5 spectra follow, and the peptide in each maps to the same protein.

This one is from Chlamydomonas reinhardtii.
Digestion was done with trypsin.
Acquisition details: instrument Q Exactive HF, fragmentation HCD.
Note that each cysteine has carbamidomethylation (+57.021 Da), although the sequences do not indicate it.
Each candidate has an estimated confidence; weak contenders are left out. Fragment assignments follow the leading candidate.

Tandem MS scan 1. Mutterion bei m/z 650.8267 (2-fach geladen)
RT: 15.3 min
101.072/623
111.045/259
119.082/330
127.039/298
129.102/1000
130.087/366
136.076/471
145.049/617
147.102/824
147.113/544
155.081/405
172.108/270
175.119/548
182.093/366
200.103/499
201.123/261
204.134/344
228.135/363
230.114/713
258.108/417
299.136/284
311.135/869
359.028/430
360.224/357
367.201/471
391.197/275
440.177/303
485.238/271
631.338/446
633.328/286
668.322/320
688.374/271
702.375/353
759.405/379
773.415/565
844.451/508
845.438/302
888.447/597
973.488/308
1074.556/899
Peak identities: 147.113 is y1 | 360.224 is y4 | 631.338 is y7 | 702.375 is y8 | 773.415 is y9 | 844.451 is y10 | 973.488 is y11 | 200.103 is b2 | 129.102 is y1-H2O | 130.087 is y1-NH3 | 201.123 is y2-NH3 | 182.093 is b2-H2O | 311.135 is b3-NH3 | 440.177 is b4-NH3 | 101.072 is a1 | 172.108 is a2
Match: QAQEAAAAAEAAAK (firm, 99%)

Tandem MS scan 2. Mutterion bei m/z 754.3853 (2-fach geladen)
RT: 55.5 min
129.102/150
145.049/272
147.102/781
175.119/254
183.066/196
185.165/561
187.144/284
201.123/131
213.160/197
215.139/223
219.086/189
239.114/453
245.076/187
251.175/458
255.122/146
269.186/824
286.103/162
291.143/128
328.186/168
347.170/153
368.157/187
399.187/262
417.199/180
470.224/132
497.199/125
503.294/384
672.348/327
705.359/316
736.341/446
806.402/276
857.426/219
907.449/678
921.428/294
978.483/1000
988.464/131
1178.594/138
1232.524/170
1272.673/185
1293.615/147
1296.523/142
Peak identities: 175.119 is y1 | 503.294 is y4 | 705.359 is y6 | 806.402 is y7 | 907.449 is y8 | 978.483 is y9 | 1178.594 is y11 | 1293.615 is y12 | 215.139 is b2 | 417.199 is b4 | 399.187 is b4-H2O | 187.144 is a2
Match: LTDSLATTSDSLQR (firm, 99%)

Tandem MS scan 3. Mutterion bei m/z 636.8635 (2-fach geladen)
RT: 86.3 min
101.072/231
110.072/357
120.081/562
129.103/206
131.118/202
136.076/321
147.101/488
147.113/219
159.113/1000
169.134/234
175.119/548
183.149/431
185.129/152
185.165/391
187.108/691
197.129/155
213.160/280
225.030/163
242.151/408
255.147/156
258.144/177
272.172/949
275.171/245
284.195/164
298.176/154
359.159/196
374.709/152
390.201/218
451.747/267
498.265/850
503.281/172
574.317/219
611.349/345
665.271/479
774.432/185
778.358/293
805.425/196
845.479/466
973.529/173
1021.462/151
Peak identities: 147.113 is y1 | 275.171 is y2 | 390.201 is y3 | 503.281 is y4 | 574.317 is y5 | 774.432 is y7 | 845.479 is y8 | 973.529 is y9 | 187.108 is b2 | 129.103 is y1-H2O | 258.144 is y2-NH3 | 159.113 is a2 | 101.072 is Imm-Q
Match: SVLQASLALDQK (firm, 99%)

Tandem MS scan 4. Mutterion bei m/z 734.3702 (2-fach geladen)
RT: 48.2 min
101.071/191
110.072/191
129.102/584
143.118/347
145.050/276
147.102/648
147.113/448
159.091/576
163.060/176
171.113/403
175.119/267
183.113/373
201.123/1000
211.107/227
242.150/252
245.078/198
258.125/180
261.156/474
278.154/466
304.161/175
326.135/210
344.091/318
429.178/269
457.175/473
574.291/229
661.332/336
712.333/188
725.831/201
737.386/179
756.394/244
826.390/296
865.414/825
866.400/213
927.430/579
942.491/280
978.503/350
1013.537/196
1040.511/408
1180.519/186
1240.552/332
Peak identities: 175.119 is y1 | 304.161 is y2 | 712.333 is y6 | 826.390 is y7 | 927.430 is y8 | 1040.511 is y9 | 171.113 is b2 | 242.150 is b3 | 756.394 is b7 | 143.118 is a2 | 110.072 is Imm-H | 159.091 is Imm-W
Match: AVAWLTNAHAEER (firm, 99%)

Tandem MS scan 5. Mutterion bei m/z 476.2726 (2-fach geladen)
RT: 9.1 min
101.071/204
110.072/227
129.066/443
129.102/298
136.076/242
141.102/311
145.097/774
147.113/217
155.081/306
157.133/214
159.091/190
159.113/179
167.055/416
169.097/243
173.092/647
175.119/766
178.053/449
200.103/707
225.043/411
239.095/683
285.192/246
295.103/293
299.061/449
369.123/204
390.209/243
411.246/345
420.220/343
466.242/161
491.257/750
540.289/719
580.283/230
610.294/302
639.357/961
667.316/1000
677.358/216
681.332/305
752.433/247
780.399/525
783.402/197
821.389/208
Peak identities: 175.119 is y1 | 411.246 is y3 | 540.289 is y4 | 639.357 is y5 | 129.066 is b2 | 200.103 is b3 | 101.071 is a2 | 110.072 is Imm-H
Match: AGALVEHVR (firm, 99%)

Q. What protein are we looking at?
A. Flagellar associated protein (CHLRE_02g077600v5, A0A2K3E0D7).